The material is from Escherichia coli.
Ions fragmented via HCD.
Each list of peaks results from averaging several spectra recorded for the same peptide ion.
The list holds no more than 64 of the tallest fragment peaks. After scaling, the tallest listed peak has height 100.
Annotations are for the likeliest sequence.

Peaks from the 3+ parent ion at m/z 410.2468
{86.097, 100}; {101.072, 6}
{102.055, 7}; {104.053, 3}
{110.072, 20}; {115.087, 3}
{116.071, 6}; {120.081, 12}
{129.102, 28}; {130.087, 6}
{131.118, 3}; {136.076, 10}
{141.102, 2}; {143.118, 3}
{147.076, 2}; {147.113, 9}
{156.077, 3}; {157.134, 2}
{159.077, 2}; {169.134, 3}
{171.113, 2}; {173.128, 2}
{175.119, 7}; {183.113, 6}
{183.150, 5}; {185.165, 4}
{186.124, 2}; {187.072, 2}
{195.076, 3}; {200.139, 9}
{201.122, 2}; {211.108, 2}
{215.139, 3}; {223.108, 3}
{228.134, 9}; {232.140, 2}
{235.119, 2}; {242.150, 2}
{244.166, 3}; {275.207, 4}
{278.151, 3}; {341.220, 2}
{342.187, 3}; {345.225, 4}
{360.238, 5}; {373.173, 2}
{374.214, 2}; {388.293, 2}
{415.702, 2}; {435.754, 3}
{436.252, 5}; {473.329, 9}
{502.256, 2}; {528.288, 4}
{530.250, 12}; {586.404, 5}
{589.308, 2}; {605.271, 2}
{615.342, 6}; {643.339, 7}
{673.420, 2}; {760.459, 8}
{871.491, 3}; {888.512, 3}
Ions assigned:
- y1 +K, 147.113
- y2 +K, 275.207
- y3 +I, 388.293
- y6 +GEV, 673.420
- y7 +S, 760.459
- y8 +Q, 888.512
- b2 +IN, 228.134
- b3 +L, 341.220
- y1-H2O, 129.102
- y1-NH3, 130.087
- y8-NH3, 871.491
- y8-H2O++, 435.754
- y8-NH3++, 436.252
- b2-NH3, 211.108
- a2, 200.139
- int GE-CO, 159.077
- int GE, 187.072
- int LQ, 242.150
- int SGEV, 373.173
- imm L/I, 86.097
- imm Q, 101.072
- imm E, 102.055
Interpretation: INLQSGEVIKK
Estimated confidence: confident
Mods: none
Elemental formula: C54H97N15O17
Explained intensity: 54%
Cleavages seen: 7 of 10
Residues whose order the peaks leave open: I1-N2, G6-V8